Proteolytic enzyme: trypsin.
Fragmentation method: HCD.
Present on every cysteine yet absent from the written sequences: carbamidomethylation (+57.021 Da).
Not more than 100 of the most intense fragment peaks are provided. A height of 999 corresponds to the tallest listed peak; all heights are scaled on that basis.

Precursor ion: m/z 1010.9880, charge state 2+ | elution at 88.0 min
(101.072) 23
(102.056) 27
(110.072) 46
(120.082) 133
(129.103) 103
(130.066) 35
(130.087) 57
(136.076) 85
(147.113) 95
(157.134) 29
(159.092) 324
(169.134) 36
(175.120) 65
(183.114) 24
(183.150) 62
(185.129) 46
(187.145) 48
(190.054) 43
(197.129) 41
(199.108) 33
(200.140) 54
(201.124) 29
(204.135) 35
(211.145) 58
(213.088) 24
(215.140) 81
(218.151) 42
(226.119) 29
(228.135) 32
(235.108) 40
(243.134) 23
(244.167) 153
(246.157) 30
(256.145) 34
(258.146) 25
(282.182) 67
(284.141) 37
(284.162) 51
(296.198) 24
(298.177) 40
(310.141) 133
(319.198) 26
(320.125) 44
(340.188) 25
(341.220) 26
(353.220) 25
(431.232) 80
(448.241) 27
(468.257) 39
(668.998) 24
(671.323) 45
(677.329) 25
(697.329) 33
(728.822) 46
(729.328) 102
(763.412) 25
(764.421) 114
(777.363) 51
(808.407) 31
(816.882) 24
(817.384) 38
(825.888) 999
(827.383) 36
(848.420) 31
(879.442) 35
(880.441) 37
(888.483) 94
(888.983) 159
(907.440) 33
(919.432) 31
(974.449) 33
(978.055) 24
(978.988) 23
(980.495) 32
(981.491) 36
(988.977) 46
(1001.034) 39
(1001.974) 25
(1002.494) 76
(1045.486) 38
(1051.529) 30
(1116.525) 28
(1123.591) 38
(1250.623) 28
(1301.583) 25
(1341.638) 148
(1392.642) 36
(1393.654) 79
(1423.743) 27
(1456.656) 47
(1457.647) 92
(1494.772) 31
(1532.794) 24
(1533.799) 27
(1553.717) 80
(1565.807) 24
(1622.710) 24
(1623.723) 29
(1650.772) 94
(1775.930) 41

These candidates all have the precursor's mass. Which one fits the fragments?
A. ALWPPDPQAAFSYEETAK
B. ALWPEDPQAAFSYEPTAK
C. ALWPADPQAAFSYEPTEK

Best fit: A
Per candidate, the matched b and y ions number 17 for A, 9 for B and 8 for C.

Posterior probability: 99%
Annotation:
101.072  Q immonium
102.056  E immonium
120.082  F immonium
129.103  y1-H2O
130.087  y1-NH3
136.076  Y immonium
147.113  y1
157.134  a2
159.092  W immonium
185.129  b2
200.140  y2-H2O
201.124  y2-NH3
213.088  int PD
218.151  y2
226.119  int PQ
235.108  int FS
256.145  int WP-CO
284.141  int WP
310.141  int PPD
319.198  y3
448.241  y4
468.257  b4
671.323  y12++
777.363  y14++
816.882  y15-H2O++
817.384  y15-NH3++
825.888  y15++
827.383  y7
974.449  y8
1001.974  parent-H2O++
1045.486  y9
1116.525  y10
1341.638  y12
1456.656  y13
1553.717  y14
1650.772  y15